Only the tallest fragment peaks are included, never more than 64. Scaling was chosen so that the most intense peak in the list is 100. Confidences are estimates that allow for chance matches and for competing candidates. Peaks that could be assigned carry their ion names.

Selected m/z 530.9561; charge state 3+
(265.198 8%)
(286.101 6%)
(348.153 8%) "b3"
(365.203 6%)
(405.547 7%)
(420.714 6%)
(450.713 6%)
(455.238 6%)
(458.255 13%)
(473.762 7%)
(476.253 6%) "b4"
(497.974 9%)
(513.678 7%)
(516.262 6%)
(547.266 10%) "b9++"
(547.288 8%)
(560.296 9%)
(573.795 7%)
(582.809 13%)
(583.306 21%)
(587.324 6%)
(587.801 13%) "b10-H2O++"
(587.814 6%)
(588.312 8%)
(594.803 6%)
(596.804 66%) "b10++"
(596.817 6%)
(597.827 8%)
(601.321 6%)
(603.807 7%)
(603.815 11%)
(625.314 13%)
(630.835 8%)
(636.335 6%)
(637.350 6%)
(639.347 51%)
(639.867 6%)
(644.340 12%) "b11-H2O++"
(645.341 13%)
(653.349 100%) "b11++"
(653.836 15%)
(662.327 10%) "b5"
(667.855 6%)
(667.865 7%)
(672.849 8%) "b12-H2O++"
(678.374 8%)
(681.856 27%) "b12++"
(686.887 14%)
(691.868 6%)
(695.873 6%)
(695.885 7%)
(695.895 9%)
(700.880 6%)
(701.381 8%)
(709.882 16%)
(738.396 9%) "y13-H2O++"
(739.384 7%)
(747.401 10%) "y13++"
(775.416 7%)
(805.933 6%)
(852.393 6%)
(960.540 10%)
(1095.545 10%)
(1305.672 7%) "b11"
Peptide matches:
- PSYKWKTDSVIGPI	confident, 99%
Explained intensity: 38%
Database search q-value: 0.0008
Protein match: CUB and zona pellucida-like domain-containing protein 1 (Cuzd1, P70412)
Residues: 525-538
Precursor neutral mass: 1589.846 Da
Residues whose order the peaks leave open: S2-Y3, K6-S9, P13-I14

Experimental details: The sample is from Mus musculus. Conditions of this sample: material: pancreas; extract: endogenous peptide extract. There was no protease digestion in this experiment. Data were collected on timsTOF HT.